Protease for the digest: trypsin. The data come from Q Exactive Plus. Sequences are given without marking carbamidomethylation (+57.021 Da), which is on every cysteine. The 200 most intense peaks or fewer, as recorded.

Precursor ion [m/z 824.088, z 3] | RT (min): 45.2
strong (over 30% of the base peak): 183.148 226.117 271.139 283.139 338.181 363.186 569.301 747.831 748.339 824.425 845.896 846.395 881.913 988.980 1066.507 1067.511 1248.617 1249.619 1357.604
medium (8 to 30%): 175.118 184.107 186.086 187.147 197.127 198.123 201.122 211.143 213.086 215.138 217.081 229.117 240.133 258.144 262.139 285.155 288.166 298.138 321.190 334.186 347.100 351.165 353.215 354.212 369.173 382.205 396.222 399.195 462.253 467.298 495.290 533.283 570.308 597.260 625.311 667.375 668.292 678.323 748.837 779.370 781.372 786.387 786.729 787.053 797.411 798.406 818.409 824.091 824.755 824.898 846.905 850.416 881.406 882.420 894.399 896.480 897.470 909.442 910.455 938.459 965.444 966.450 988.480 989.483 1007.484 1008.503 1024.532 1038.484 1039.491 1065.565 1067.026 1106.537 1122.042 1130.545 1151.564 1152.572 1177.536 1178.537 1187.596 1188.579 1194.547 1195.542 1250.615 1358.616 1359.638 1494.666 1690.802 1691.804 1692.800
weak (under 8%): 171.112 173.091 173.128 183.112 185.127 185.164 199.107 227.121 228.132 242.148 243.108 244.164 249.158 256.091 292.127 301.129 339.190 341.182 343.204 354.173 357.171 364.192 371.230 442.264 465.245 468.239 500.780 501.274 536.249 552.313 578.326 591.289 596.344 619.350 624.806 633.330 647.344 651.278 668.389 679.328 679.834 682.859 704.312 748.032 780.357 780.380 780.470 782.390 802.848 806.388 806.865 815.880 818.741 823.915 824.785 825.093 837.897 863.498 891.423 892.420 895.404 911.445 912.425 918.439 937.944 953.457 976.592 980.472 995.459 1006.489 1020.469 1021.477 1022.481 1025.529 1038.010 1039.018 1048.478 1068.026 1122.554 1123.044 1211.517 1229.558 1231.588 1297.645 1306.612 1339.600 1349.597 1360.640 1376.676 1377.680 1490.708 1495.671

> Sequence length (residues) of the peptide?
The peptide is 23 residues long.

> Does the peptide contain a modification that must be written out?
None.

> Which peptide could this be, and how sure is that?
LPQGVTLAPVHYQTDATSEVTDK (confidence 0.99)

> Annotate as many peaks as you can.
y3 363.186
y10 1066.507
y12 1357.604
y18++ iso1 988.980
y15++ 845.896
a2 183.148
y15++ iso1 846.395
y13++ 747.831
y10 iso1 1067.511
int(PQG) 283.139
y13++ iso1 748.339
y16++ iso1 881.913
y18++ 988.480
int(PQGV) 382.205
y12 iso1 1358.616
y8 850.416
y2 262.139
y15 iso1 1691.804
b2 211.143
y4 462.253
a5 467.298
y7 779.370
y9 965.444
y15 1690.802
y11 1194.547
y11-NH3 1177.536
y16++ 881.406
y18++ iso2 989.483
b5 495.290
y13 1494.666
int(GVT) 258.144
y6 678.323
y22+++ 786.387
int(QGV) 285.155
b4 396.222
y16++ iso2 882.420
y11 iso1 1195.542
precursor-NH3+++ 818.409
b3-H2O 321.190
int(GVT-H2O) 240.133
y13++ iso2 748.837
y11-NH3 iso1 1178.537
y21-NH3++ 1122.042
y15 iso2 1692.800
int(PVH) 334.186
y21++ 1130.545
y9 iso1 966.450
y3-H2O++ 173.091
y13 iso1 1495.671
b6 596.344
y19++ 1038.010
y6 iso1 679.328
y5 591.289
y10-H2O 1048.478
int(GVTL) 371.230
b10 976.592
b8 780.470
precursor-NH3+++ iso1 818.741
y7 iso1 780.380
b6-H2O 578.326
y17++ 937.944
y3 iso1 364.192
y12-H2O 1339.600
Another precursor seems to contribute: VPSRPETLQGVEAVIDKDACASK (3+), giving b2 197.127, y5 536.249, y6 651.278, y8 894.399, y9 1007.484, b10 1065.565